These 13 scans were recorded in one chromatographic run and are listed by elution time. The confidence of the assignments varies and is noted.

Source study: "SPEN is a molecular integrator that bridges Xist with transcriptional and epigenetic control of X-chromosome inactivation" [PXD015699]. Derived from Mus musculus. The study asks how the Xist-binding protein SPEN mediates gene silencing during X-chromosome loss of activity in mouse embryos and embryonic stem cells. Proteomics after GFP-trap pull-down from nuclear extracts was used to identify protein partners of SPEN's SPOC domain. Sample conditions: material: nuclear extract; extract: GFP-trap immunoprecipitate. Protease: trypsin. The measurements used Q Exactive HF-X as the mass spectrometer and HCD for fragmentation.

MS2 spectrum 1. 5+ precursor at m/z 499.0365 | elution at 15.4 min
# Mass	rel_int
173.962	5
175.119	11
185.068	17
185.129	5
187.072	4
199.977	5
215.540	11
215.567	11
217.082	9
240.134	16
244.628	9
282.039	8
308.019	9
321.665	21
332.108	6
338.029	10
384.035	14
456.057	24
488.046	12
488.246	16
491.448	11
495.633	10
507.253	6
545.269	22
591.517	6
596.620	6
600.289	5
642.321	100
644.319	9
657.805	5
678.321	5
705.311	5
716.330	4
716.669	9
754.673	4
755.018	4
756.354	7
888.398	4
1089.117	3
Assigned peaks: 175.119: y1 | 187.072: int. DA | 217.082: int. TD | 244.628: y4(2+) | 321.665: y6(2+) | 332.108: int. TDD | 488.246: y4 | 495.633: parent-17(5+) | 507.253: y9(2+) | 545.269: y5 | 600.289: y11(2+) | 642.321: y6 | 657.805: y12(2+) | 705.311: b7 | 716.330: y20(3+) | 716.669: y20(3+) iso1 | 754.673: y21(3+) | 756.354: y14-18(2+)
Rank 1: KTDDGSTEKSKDADDQKPGPSER (fairly high)
Bond coverage: 10 of 22
Neutral mass: 2490.146 Da

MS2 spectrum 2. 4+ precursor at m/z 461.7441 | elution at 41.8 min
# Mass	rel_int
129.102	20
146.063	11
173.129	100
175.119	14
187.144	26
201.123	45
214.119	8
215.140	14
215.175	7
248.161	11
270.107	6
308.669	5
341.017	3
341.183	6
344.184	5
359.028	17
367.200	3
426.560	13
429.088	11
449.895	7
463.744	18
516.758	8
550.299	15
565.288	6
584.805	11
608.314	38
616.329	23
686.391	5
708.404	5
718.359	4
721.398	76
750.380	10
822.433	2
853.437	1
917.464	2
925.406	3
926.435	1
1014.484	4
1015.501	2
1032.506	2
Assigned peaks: 129.102: y1-18 | 248.161: y2 | 308.669: y6(2+) | 516.758: b8(2+) | 565.288: b9(2+) | 616.329: y6 | 1014.484: b8-18 | 1015.501: b8-17 | 1032.506: b8
Rank 1: EEQRKVFDPVPDGVTK (fairly high)
Bond coverage: 4 of 15
Neutral mass: 1842.947 Da

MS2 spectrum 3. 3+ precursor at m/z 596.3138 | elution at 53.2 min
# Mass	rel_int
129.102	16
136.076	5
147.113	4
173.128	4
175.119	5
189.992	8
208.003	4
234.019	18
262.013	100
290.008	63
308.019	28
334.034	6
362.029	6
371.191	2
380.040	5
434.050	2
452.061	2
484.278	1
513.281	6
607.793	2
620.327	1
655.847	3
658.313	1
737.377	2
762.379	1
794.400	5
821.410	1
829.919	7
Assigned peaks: 136.076: imm Y | 175.119: y1 | 513.281: y8(2+) | 620.327: y10(2+) | 655.847: y11(2+) | 737.377: y12(2+) | 762.379: b7 | 794.400: y13(2+) | 821.410: y14-17(2+) | 829.919: y14(2+)
Rank 1: KANYAVDAYFREALR (fairly high)
Bond coverage: 7 of 14
Neutral mass: 1785.920 Da

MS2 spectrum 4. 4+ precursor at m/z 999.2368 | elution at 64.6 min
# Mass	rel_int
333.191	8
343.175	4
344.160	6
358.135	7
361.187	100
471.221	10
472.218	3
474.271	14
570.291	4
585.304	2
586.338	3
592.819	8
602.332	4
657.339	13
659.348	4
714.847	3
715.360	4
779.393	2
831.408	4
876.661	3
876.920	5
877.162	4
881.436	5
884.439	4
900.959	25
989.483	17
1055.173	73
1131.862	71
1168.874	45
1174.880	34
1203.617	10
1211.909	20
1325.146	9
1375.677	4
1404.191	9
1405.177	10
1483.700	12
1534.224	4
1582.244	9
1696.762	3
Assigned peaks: 333.191: y3 | 343.175: b3-18 | 344.160: b3-17 | 358.135: int. QGGD | 361.187: b3 | 474.271: b4 | 585.304: b5-17 | 592.819: y10(2+) | 602.332: b5 | 657.339: y11(2+) | 659.348: b6 | 714.847: y12(2+) | 831.408: b8 | 900.959: y15(2+) | 1055.173: y29(3+) | 1203.617: y20(2+) | 1211.909: y34(3+) | 1325.146: y23(2+) | 1375.677: y24(2+) | 1404.191: y25(2+) | 1582.244: y29(2+)
Rank 1: NFVIQGGDPTGTGTGGESFWGKPFKDEFRPNLSHTGR (fairly high)
Bond coverage: 14 of 36
Neutral mass: 3992.918 Da

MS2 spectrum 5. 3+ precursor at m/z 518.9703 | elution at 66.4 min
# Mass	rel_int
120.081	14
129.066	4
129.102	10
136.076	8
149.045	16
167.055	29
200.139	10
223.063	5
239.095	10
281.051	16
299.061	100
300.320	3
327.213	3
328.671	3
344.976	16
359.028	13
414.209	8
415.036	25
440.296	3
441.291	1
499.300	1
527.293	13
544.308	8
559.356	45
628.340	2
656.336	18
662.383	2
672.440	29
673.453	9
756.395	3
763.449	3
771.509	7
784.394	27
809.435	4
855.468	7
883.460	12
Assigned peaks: 327.213: int. GIR | 328.671: b5(2+) | 414.209: b3 | 440.296: int. LGIR | 499.300: a4 | 527.293: b4 | 559.356: y5 | 628.340: a5 | 656.336: b5 | 672.440: y6 | 756.395: a6 | 771.509: y7 | 784.394: b6 | 855.468: a7 | 883.460: b7
Rank 1: RQELEQVLGIRLT (high)
Bond coverage: 6 of 12
Neutral mass: 1553.889 Da

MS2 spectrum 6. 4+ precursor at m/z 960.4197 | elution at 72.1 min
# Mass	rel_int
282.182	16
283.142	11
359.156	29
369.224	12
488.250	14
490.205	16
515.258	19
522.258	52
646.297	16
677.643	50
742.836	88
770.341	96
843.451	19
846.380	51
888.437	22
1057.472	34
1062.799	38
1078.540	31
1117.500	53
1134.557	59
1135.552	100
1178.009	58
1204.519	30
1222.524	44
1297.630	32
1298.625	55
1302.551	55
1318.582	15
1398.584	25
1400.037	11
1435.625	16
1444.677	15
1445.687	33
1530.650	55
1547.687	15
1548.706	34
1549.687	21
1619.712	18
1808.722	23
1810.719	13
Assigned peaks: 359.156: int. SAAE | 515.258: b5 | 522.258: y8(2+) | 646.297: b6 | 677.643: y15(3+) | 742.836: y11(2+) | 770.341: y17(3+) | 846.380: y19(3+) | 1178.009: b20(2+) | 1302.551: b12 | 1398.584: b23(2+) | 1530.650: b14 | 1808.722: b16
Rank 1: RSAAEMYGSSFDLDYDFQRDYYDRMYSYPAR (low)
Neutral mass: 3837.650 Da

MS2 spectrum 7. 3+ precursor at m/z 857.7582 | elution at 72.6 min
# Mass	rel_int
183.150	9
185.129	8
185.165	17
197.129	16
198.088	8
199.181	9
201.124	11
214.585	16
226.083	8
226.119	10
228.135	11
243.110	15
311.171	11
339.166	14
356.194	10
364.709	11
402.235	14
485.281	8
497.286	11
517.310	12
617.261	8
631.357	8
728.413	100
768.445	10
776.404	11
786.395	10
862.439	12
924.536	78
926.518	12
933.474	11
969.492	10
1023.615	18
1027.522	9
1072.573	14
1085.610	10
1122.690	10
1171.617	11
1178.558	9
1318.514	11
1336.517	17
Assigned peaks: 197.129: int. VP | 226.083: b2-17 | 228.135: int. NL | 243.110: b2 | 339.166: b3-17 | 356.194: b3 | 364.709: y6(2+) | 617.261: b5-17 | 631.357: y5 | 728.413: y6 | 924.536: y8 | 969.492: y17(2+) | 1023.615: y9 | 1122.690: y10 | 1318.514: b11-18 | 1336.517: b11
Rank 1: QNLYDLDEDDDIVVPVPPKQMK (fairly high)
Bond coverage: 9 of 21
Neutral mass: 2570.253 Da

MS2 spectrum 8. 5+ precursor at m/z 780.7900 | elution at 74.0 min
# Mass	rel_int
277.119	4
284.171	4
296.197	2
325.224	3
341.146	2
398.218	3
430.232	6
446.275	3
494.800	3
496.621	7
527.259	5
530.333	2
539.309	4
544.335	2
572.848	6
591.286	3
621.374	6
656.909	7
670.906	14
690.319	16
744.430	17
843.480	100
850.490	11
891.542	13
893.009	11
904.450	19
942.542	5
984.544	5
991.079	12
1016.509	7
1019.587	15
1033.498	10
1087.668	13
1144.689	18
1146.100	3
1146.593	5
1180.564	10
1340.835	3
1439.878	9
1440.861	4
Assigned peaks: 284.171: y2 | 398.218: b3 | 527.259: b4 | 690.319: y5 | 904.450: y7 | 1033.498: y8 | 1146.100: b19(2+) | 1146.593: b19(2+) iso1 | 1180.564: y9
Rank 1: FLHENQLTHTDLKPENILFVNSEFETLYNEHK (fairly high)
Bond coverage: 8 of 31
Neutral mass: 3898.914 Da

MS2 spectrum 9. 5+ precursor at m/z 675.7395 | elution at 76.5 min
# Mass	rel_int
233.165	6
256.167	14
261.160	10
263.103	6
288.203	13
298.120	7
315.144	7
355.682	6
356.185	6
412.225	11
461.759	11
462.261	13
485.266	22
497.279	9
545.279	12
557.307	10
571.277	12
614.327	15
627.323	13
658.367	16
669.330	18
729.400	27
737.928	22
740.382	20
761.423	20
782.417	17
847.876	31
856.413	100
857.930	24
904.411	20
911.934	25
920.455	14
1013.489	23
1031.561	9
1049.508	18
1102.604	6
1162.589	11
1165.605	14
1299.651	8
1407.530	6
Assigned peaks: 256.167: b3 | 571.277: y13(3+) | 856.413: y13(2+) | 911.934: y14-17(2+) | 920.455: y7 | 1013.489: y15(2+) | 1049.508: y8 | 1162.589: y9 | 1299.651: y10
Rank 1: ALAAFDPHKADLVWQPWEHLESSWEKQR (fairly high)
Bond coverage: 7 of 27
Neutral mass: 3373.661 Da

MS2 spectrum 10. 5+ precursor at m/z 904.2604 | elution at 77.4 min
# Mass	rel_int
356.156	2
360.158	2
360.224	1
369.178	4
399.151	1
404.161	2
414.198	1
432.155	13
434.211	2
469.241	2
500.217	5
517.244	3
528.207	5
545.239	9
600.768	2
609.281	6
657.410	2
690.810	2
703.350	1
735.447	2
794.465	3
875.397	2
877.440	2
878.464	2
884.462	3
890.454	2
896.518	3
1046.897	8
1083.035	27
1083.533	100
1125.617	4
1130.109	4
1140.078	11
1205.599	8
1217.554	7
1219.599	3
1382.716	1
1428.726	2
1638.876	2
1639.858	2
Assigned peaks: 600.768: y10-17(2+) | 609.281: y10(2+) | 690.810: y11(2+) | 703.350: y5 | 1217.554: y10
Rank 1: HGKAPILIATDVASRGLDVEDVKFVINYDYPNSSEDYIHR (low)
Neutral mass: 4516.266 Da

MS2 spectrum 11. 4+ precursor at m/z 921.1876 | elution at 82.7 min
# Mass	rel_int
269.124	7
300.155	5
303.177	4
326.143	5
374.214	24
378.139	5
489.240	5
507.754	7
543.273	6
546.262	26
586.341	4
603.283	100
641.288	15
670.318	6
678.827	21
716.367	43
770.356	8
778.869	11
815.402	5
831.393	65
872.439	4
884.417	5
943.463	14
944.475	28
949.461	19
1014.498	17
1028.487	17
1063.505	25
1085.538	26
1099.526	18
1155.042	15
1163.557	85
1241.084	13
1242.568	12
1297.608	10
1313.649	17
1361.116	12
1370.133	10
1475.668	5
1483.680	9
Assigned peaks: 269.124: int. PGN | 300.155: b3 | 303.177: y3 | 326.143: int. PGNG | 374.214: y4 | 489.240: y5 | 507.754: b9(2+) | 543.273: b10(2+) | 546.262: y6 | 603.283: y7 | 670.318: y15-17(2+) | 678.827: y15(2+) | 716.367: y8 | 770.356: b14-17(2+) | 778.869: b14(2+) | 815.402: b7 | 831.393: y9 | 884.417: b26(3+) | 943.463: b8 | 944.475: y10 | 949.461: b18(2+) | 1014.498: b9 | 1063.505: y23(2+) | 1085.538: b10 | 1155.042: b22-17(2+) | 1163.557: b22(2+) | 1242.568: y26(2+) | 1297.608: b25(2+) | 1313.649: b12 | 1361.116: b27-17(2+) | 1370.133: y29(2+) | 1483.680: b29(2+)
Rank 1: ADLMDRLQAALDNEAGGRPAMEPGNGSLDLGGDAAGR (high)
Bond coverage: 20 of 36
Neutral mass: 3680.721 Da

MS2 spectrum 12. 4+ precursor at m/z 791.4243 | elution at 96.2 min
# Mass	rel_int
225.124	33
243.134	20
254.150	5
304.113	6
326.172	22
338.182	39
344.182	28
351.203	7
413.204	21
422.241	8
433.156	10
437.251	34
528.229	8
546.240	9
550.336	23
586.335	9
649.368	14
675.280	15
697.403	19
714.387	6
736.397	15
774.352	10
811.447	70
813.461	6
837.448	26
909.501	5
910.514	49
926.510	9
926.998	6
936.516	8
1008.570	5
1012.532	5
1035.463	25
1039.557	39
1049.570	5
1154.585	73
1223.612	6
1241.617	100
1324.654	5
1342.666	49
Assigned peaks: 254.150: b3-18 | 351.203: y3 | 422.241: y4 | 649.368: y7 | 736.397: y8 | 837.448: y9 | 909.501: b9-18 | 926.510: b17(2+) | 936.516: y10 | 1008.570: b10-18
Rank 1: LASIVEQVSVLQNQGREMMLVTSGAVAFGK (low)
Neutral mass: 3161.668 Da

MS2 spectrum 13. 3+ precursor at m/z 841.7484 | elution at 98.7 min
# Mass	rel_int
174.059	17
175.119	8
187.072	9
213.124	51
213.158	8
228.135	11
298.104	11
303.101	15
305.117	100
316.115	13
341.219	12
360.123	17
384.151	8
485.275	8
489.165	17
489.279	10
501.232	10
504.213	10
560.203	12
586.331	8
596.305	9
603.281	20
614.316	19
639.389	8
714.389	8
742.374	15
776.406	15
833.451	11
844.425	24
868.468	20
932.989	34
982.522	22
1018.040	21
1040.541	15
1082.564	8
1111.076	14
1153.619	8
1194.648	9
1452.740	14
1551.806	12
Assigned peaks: 174.059: b1 | 175.119: y1 | 298.104: int. EGE-18 | 303.101: b2 | 316.115: int. EGE | 360.123: b3 | 489.165: b4 | 489.279: y4 | 560.203: b5 | 776.406: y13(2+) | 868.468: y15(2+) | 932.989: y16(2+) | 982.522: y17(2+) | 1018.040: y18(2+) | 1082.564: y19(2+) | 1111.076: y20(2+) | 1194.648: y10 | 1452.740: y12 | 1551.806: y13
Rank 1: [Acetyl]-MEGEAVEAIVEESETFIKGKER (high)
Bond coverage: 12 of 21
Neutral mass: 2522.223 Da